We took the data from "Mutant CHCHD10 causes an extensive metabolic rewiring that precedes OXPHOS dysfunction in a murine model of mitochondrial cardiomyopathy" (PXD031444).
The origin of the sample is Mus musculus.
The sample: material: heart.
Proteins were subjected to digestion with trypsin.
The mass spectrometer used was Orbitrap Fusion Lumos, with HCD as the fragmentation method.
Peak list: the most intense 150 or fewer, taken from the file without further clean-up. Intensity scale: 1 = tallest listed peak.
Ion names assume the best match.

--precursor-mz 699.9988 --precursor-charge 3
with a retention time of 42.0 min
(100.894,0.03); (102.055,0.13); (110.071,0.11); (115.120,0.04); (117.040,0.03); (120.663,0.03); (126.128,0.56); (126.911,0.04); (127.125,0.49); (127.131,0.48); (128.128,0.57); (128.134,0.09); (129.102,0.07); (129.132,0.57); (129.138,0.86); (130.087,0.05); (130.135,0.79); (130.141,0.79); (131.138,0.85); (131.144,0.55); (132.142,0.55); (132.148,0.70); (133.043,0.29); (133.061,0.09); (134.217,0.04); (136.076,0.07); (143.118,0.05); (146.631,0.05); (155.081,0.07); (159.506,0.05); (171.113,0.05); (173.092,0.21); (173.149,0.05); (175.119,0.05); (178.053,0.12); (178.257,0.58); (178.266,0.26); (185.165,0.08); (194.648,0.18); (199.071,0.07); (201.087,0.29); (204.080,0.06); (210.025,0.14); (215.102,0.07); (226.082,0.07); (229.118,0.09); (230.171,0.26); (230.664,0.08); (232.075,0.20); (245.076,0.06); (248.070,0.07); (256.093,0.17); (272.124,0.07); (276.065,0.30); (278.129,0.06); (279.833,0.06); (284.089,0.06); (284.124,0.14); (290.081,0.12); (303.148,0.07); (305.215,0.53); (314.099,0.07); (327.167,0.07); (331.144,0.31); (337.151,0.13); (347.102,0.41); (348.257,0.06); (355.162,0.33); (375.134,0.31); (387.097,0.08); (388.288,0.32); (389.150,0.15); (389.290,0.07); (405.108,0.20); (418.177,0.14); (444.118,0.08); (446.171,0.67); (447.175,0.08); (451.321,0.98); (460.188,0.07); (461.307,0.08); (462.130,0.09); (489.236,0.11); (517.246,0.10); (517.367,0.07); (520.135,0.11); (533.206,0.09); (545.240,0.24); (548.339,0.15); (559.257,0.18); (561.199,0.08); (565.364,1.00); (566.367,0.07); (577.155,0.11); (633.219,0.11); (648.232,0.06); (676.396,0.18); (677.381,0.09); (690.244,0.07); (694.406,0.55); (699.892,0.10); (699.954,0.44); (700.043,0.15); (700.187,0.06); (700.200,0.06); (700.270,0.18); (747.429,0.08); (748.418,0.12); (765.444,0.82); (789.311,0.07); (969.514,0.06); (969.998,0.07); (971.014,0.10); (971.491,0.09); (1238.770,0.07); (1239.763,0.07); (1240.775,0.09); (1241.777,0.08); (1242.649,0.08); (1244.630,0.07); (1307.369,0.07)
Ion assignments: 451.32: y_1+, 565.36: y_2+, 694.41: y_3+, 765.44: y_4+, 215.10: b_2+, 375.13: b_3+, 446.17: b_4+, 545.24: b_5+, 548.34: y_2-NH3+, 676.40: y_3-H2O+, 677.38: y_3-NH3+, 747.43: y_4-H2O+, 748.42: y_4-NH3+, 418.18: a_4+, 517.25: a_5+, 272.12: int. DGV, 331.14: int. C[Carbamidomethyl]AV, 347.10: int. DC[Carbamidomethyl]A, 387.10: int. DC[Carbamidomethyl]E-H2O, 389.15: int. LDC[Carbamidomethyl], 405.11: int. DC[Carbamidomethyl]E, 462.13: int. C[Carbamidomethyl]EDG, 520.14: int. DC[Carbamidomethyl]ED, 102.06: imm E, 133.04: imm C(cam), 305.22: whole tag, 126.13: reporter, 127.13: reporter, 127.13: reporter, 128.13: reporter, 128.13: reporter, 129.13: reporter, 129.14: reporter, 130.14: reporter, 130.14: reporter, 131.14: reporter, 131.14: reporter, 132.14: reporter, 132.15: reporter, 447.18: b_4+ isotope, 566.37: y_2+ isotope
Candidates:
1) VDC[Carbamidomethyl]AVLDC[Carbamidomethyl]EDGVAENK[TMTpro]	very strong
PTMs: carbamidomethylation on C3, carbamidomethylation on C8 and a TMTpro tag on K16; Formula: C79[13C]7H141N21[15N]2O33S2; Backbone bonds with an ion: 8 of 15; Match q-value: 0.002; Protein: Citramalyl-CoA lyase, mitochondrial (Clybl, Q8R4N0); Taxon: Mus musculus; Measured neutral mass: 2096.975 Da